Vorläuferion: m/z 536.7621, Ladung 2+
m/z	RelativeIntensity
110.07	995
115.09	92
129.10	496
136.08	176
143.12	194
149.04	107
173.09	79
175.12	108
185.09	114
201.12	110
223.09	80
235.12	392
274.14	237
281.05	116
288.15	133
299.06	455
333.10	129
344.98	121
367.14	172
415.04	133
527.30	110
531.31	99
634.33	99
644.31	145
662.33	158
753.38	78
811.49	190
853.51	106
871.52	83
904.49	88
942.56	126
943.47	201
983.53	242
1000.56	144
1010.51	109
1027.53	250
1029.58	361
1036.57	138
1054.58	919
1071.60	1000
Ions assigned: 110.07 is immonium H | 235.12 is b2 | 274.14 is y3 | 662.33 is b7 | 644.31 is b7-H2O | 288.15 is b3-H2O | 634.33 is a7
Interpretation: HPAASPTHPSA, fairly high
Mods: none | Formula: C46H69N15O15 | Monoisotopic mass: 1071.5098 Da | Precursor mass error: -0.1 ppm | Explained intensity: 24% | Taxon: Homo sapiens

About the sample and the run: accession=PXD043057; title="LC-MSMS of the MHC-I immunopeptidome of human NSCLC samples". The sample originates from Homo sapiens. Sample details: material: lung tumor tissue; clinical group: non-small cell lung carcinoma; extract: MHC class I immunoprecipitation (W6/32), eluted peptides. Protease treatment was omitted before the peptides were measured. Instrument for these spectra: orbitrap.